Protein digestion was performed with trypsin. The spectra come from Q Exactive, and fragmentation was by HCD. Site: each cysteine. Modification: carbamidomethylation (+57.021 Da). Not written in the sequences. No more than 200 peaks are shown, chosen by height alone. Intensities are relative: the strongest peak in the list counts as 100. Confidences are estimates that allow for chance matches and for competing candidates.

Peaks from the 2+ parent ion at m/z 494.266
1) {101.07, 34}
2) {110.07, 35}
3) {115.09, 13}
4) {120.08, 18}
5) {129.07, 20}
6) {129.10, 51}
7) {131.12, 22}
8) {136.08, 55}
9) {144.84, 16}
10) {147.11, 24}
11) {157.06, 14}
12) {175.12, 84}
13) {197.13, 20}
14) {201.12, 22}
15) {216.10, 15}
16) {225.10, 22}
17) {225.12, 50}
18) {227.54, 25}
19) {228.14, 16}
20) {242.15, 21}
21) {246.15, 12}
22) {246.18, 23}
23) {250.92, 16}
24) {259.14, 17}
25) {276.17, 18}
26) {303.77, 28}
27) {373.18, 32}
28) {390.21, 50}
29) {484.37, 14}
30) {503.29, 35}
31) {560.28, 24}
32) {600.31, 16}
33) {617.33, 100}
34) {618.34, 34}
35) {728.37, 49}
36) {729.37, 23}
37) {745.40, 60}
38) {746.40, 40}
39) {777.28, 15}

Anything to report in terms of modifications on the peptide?
Yes. To report: acetylation on the N-terminus.

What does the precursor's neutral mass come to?
The value is 986.517 Da, the product of (m/z − 1.00728) and 2.

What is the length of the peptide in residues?
Residues: 8.

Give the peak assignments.
- 175.12: y1
- 276.17: y2
- 390.21: y3
- 503.29: y4
- 617.33: y5
- 745.40: y6
- 259.14: y2-NH3
- 373.18: y3-NH3
- 600.31: y5-NH3
- 728.37: y6-NH3
- 225.12: b2-H2O
- 216.10: internal-NT
- 242.15: internal-IQ
- 101.07: immonium Q
- 618.34: y5 iso1
- 729.37: y6-NH3 iso1
- 746.40: y6 iso1

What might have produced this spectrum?
[Acetyl]-SIQNLNTR
Confidence in the match: very high, 99%

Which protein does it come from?
Eukaryotic translation initiation factor eIF1 (eIF1, Q9VZS3), residues 2 to 9.

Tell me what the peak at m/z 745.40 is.
The annotation at m/z 745.40 is y6, which stands for the last 6 residues (QNLNTR), charge 1+.